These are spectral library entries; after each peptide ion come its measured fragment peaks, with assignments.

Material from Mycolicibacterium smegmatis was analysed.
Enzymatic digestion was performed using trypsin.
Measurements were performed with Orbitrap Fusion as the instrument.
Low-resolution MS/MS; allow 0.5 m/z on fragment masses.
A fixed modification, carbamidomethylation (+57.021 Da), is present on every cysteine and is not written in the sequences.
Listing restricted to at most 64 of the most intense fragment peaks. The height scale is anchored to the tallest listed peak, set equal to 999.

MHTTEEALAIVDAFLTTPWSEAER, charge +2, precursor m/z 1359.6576
129.19	239	?
130.09	244	?
159.10	318	imm. W
166.08	165	?
175.16	538	y1
183.14	194	?
187.07	219	?
200.24	160	?
201.21	253	?
211.14	192	?
213.15	229	?
227.09	280	?
228.20	181	?
229.17	182	?
239.11	290	?
269.15	999	b2
272.19	708	?
274.11	333	?
284.23	231	?
300.20	194	?
310.26	204	?
326.18	200	?
328.17	173	?
342.20	227	a3
370.17	569	b3
371.21	189	b3 13C
385.22	209	?
388.24	294	?
399.19	193	?
413.22	225	?
443.28	180	a4
453.20	302	b4-H2O
469.16	186	?
472.12	200	?
504.19	158	y4
514.17	158	?
551.98	204	?
571.23	161	?
582.26	272	b5-H2O
590.36	158	?
598.33	207	?
600.28	320	b5
662.45	156	?
689.35	176	?
711.24	216	b6-H2O
729.28	456	b6
772.32	257	a7
782.33	374	b7-H2O
800.34	813	b7
801.22	352	b7 13C
873.56	180	?
874.47	676	y7
875.38	213	y7 13C
913.39	601	b8
914.43	252	b8 13C
948.53	158	?
966.45	243	b9-H2O
975.42	349	y8
984.46	932	b9
1076.52	350	y9
1097.54	305	b10
1189.53	234	y10
1190.74	227	?
1336.72	199	y11
Est. probability: 99%

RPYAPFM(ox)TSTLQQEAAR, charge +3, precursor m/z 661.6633
129.13	249	a1
136.10	681	imm. Y
141.01	165	?
157.07	185	y1-H2O
158.13	175	?
171.07	251	?
175.17	661	y1
185.14	662	?
207.07	666	?
213.21	377	?
235.15	208	?
243.12	166	?
246.26	163	y2
254.11	205	b2
272.17	162	?
293.26	325	b5++
317.23	263	y3
342.29	246	?
343.19	236	?
392.16	244	?
395.24	290	?
407.81	605	?
440.20	258	b7++
446.20	430	y4
447.11	176	y4 13C
488.24	765	b4
489.41	357	?
490.57	293	?
491.53	474	?
524.30	233	?
535.09	274	?
557.43	251	?
558.64	175	?
574.29	764	y5
576.10	230	?
598.42	167	?
617.55	215	?
637.37	409	?
653.68	203	?
670.38	205	?
685.27	462	?
702.41	682	y6
704.47	223	a6
732.51	999	b6
733.39	407	b6 13C
734.26	230	?
800.51	406	?
814.51	510	?
815.54	718	y7
816.46	265	y7 13C
879.53	222	b7
901.60	429	?
916.49	382	y8
917.53	256	y8 13C
952.57	168	?
980.46	193	b8
982.54	656	?
988.57	424	?
1025.61	478	?
1026.63	186	?
1068.46	202	?
1089.61	634	?
1104.61	485	y10
1105.54	213	y10 13C
Est. probability: 99%

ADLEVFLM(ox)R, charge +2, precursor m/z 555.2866
120.23	524	imm. F
129.14	214	?
130.13	999	?
131.09	294	?
136.14	209	?
141.11	171	?
147.16	146	?
157.03	154	y1-H2O
159.08	693	a2
170.10	148	?
173.05	285	?
175.10	502	y1
183.14	270	?
187.14	229	b2
193.03	266	?
201.20	282	?
211.18	149	?
215.14	152	?
229.13	205	?
241.08	173	?
242.18	162	?
243.15	440	?
254.13	188	?
258.14	227	?
267.11	823	?
295.12	202	?
300.17	341	b3
314.29	236	?
322.17	134	y2
330.27	205	?
357.17	117	?
358.15	128	?
383.24	137	?
389.32	197	?
401.18	150	a4
417.13	151	y3-H2O
435.40	171	?
456.95	152	?
518.36	832	?
523.32	145	?
533.28	143	?
534.23	135	?
536.27	176	?
582.28	393	y4
583.39	121	y4 13C
617.46	842	?
618.40	169	?
627.30	368	?
628.30	133	?
649.35	196	?
681.46	489	y5
682.51	206	y5 13C
705.37	188	?
706.46	155	?
714.51	385	?
746.45	469	?
747.35	157	?
810.39	336	y6
815.49	901	?
816.48	162	?
859.51	208	?
903.43	168	?
962.63	137	?
1064.74	148	?
Est. probability: 99%

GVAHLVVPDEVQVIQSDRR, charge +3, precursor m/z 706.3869
120.27	272	?
129.17	446	a2
136.23	163	?
157.09	175	b2
159.10	147	?
169.02	199	?
173.21	125	?
175.05	330	y1
183.18	229	b4++
185.18	207	?
186.09	118	?
199.14	127	?
209.23	195	?
212.08	125	?
213.15	130	?
215.10	368	?
230.16	456	?
232.11	105	?
239.16	142	?
240.14	162	?
242.23	105	?
243.18	119	?
244.08	106	?
246.14	300	?
247.07	337	?
249.20	112	?
261.15	153	?
264.09	285	?
325.22	201	?
331.20	202	y2
341.19	197	?
359.12	150	?
433.22	162	?
439.15	121	?
478.12	143	b5
504.45	140	?
526.10	159	?
536.17	172	?
583.30	152	?
584.24	173	?
601.27	999	?
602.30	367	?
615.29	139	y10++
630.73	149	?
634.32	213	?
672.77	145	y11++ or b13++
714.48	196	?
715.42	134	?
721.46	235	y12++
770.23	153	?
770.95	137	y13++
772.48	135	?
773.34	107	?
791.43	121	?
820.50	215	y14++
877.04	130	y15++
887.66	119	?
899.39	243	?
924.21	132	?
1027.51	117	?
1045.67	235	?
1046.59	152	?
1083.30	110	?
1128.81	119	?
Est. probability: 99%